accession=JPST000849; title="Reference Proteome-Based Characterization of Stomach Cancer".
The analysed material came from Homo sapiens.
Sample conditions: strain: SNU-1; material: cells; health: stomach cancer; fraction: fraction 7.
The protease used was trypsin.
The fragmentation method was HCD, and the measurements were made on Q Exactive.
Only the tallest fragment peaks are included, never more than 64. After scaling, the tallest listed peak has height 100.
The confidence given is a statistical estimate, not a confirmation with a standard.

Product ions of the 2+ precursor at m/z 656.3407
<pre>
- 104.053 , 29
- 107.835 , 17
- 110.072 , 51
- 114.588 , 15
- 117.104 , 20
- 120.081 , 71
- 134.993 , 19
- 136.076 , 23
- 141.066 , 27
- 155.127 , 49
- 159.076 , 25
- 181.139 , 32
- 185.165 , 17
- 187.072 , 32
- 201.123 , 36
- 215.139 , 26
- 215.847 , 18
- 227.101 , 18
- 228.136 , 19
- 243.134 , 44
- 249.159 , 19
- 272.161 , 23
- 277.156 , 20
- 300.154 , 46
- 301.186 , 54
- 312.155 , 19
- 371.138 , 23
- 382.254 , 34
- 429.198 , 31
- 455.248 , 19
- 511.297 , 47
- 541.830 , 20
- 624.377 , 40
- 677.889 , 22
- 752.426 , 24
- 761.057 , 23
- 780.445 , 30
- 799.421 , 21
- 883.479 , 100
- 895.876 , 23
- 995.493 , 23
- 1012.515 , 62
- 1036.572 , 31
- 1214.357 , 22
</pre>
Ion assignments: 104.053 immonium M, 155.127 y1, 159.076 a2, 187.072 b2, 215.139 internal LE-CO, 228.136 internal NL, 243.134 internal LE, 272.161 a3, 300.154 b3, 382.254 y3, 429.198 b4, 511.297 y4, 624.377 y5, 752.426 y6, 883.479 y7, 995.493 y8-NH3, 1012.515 y8
Peptide: ADLEMQIENLK[Label:13C(6)15N(2)] - 0.99
Formula: C49[13C]6H94N12[15N]2O20S; Precursor error: +2.8 ppm; Share of listed intensity explained: 48%; Bond coverage: 8 of 10; Protein match: Keratin, type I cytoskeletal 17 (KRT17, Q04695); Residues: 202-212; Organism: Homo sapiens; Neutral mass: 1310.667 Da